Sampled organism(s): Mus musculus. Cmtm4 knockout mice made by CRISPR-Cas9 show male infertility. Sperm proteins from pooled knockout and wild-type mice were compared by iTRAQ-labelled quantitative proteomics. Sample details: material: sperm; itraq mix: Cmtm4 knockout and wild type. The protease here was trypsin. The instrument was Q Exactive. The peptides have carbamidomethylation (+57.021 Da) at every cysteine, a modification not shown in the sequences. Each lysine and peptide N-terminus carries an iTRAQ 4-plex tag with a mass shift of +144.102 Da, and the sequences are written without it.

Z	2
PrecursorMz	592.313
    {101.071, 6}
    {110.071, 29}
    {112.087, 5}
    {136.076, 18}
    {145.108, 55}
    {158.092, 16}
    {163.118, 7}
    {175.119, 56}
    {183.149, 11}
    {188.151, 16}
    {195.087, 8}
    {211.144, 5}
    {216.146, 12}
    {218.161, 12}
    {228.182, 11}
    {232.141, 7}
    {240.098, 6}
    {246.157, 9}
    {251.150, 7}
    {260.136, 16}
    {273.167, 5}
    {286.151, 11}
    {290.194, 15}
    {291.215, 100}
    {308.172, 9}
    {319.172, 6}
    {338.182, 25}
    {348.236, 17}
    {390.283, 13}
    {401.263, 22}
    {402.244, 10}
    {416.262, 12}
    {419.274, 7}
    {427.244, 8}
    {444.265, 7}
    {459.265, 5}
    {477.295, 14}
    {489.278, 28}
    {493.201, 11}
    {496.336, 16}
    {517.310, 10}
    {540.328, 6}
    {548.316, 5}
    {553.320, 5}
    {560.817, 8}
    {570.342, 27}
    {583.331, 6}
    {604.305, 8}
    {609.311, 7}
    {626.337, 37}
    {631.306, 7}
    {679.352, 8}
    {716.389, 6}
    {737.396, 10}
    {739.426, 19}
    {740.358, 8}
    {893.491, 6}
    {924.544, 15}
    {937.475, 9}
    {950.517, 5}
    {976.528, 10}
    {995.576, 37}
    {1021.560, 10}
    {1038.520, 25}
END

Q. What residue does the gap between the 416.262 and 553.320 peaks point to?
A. gap=137.058; residue=histidine (H); residue mass=137.059

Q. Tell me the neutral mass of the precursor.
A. By the relation M = (m/z − 1.00728) × 2, M is 1182.611 Da.

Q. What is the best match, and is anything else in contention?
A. DIEEHLQR (prob. 0.95)

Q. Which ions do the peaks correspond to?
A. y1 (175.119); y3 (416.262); y4 (553.320); b1 (260.136); b4 (631.306); y1-NH3 (158.092); y2-NH3 (286.151); a1 (232.141); imm. Q (101.071); imm. H (110.071); imm. R-NH3 (112.087); intact tag (145.108)

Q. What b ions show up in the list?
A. b1 and b4.

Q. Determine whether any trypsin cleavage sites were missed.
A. No.